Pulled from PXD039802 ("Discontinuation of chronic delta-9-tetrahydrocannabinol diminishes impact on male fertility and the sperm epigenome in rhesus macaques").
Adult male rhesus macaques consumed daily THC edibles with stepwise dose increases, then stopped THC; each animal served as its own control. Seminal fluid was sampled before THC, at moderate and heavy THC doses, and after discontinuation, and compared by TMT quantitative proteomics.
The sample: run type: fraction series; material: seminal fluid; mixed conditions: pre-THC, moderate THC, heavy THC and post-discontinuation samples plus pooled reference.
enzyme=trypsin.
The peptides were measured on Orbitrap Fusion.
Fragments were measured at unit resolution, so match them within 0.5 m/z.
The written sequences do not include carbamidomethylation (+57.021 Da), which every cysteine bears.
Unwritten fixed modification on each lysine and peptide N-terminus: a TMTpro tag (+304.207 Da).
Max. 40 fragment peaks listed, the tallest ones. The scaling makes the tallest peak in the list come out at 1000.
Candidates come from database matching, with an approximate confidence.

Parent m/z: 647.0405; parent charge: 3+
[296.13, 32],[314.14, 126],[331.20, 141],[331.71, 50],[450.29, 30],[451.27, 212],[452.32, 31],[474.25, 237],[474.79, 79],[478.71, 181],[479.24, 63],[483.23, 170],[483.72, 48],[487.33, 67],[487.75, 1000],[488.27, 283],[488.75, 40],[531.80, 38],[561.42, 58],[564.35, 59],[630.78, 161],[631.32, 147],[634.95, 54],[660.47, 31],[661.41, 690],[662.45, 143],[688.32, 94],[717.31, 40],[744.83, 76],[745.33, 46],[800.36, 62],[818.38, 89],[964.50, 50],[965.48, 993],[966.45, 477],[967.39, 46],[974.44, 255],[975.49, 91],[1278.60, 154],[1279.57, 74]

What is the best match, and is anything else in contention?
- SPIDTFPTDPIK [99%]

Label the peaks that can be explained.
331.20 is y3++, 451.27 is y1, 452.32 is y1 iso1, 474.25 is b6-H2O++, 478.71 is y6-H2O++, 483.23 is b6++, 487.75 is y6++, 531.80 is b7++, 561.42 is y7++, 564.35 is y2, 630.78 is b9-H2O++, 660.47 is y9-H2O++, 661.41 is y3, 662.45 is y3 iso1, 688.32 is b10++, 744.83 is b11++, 800.36 is b5-H2O, 818.38 is b5, 965.48 is b6, 966.45 is b6 iso1, 974.44 is y6, 975.49 is y6 iso1, 1278.60 is b9, 1279.57 is b9 iso1

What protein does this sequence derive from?
acid phosphatase (ACP3, F7FVP6), residues 48 to 59; number of other genes with the same peptide: 2.

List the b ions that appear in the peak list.
b5, b6, b7, b9, b10 and b11.